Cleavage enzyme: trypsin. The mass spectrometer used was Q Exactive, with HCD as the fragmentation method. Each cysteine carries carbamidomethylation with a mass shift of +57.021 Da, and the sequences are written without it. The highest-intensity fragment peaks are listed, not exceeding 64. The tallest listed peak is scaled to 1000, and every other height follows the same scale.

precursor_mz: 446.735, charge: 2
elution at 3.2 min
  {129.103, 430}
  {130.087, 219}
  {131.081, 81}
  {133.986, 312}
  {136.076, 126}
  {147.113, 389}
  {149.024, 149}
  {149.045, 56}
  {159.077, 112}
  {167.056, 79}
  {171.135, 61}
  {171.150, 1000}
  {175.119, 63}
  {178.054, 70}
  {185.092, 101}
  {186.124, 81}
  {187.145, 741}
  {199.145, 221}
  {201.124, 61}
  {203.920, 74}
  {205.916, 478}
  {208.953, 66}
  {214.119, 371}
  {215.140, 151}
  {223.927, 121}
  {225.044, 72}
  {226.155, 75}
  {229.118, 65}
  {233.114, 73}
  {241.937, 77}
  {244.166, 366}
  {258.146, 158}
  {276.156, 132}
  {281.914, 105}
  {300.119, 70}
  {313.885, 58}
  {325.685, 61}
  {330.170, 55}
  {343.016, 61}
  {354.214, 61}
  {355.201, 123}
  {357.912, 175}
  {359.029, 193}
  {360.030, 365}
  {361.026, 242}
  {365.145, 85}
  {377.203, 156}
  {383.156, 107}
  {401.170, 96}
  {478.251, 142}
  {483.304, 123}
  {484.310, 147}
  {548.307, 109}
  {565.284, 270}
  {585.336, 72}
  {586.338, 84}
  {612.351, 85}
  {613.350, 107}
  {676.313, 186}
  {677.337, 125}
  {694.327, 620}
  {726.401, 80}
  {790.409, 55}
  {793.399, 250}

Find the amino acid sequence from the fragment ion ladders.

At charge 2+, a precursor m/z of 446.735 gives a neutral mass of 891.455 Da.

y ions: C-terminus first, starting mass water plus a proton (19.018):
y1 147.113: +128.095 = K
y2 276.156: +129.043 = E
y3 377.203: +101.047 = T
y4 478.251: +101.048 = T
y5 565.284: +87.033 = S
y6 694.327: +129.043 = E
y7 793.399: +99.072 = V
From: last y ion; to: whole peptide (MH+); difference: 99.06 = V

For the matched peptide, VVESTTEK, the calculated mass is 891.455 Da.

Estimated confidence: very strong
Fragment assignments: 171.150: a2+; 694.327: y6+; 129.103: y1-H2O+; 147.113: y1+; 565.284: y5+; 793.399: y7+; 199.145: b2+; 130.087: y1-NH3+; 676.313: y6-H2O+; 258.146: y2-H2O+; 377.203: y3+; 478.251: y4+; 276.156: y2+